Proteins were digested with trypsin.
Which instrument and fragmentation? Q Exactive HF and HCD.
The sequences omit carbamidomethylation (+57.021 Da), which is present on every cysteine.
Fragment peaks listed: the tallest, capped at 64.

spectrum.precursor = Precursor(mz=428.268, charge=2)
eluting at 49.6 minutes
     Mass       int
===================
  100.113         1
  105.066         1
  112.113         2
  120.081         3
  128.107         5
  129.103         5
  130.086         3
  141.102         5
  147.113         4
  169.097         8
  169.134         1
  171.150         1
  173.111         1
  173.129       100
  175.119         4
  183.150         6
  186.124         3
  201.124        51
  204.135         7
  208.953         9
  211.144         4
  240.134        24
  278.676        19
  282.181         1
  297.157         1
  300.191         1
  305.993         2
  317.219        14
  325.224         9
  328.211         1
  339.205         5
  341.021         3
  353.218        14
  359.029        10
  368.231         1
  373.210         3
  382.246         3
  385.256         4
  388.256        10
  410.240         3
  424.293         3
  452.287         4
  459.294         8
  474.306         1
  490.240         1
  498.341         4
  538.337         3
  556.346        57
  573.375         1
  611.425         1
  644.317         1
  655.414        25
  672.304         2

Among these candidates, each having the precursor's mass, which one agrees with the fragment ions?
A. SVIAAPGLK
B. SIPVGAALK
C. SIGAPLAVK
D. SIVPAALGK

D: SIVPAALGK.

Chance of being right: 99%
Assigned peaks: 173.129 is a2, 556.346 is y6, 201.124 is b2, 655.414 is y7, 240.134 is internal-PAA, 278.676 is y6++, 353.218 is internal-PAAL, 317.219 is y3, 388.256 is y4, 459.294 is y5, 169.097 is internal-PA, 204.135 is y2, 339.205 is internal-VPAA, 129.103 is y1-H2O, 141.102 is internal-PA-CO, 147.113 is y1, 410.240 is internal-PAALG, 130.086 is y1-NH3, 186.124 is y2-H2O, 300.191 is b3, 328.211 is y7++, 282.181 is b3-H2O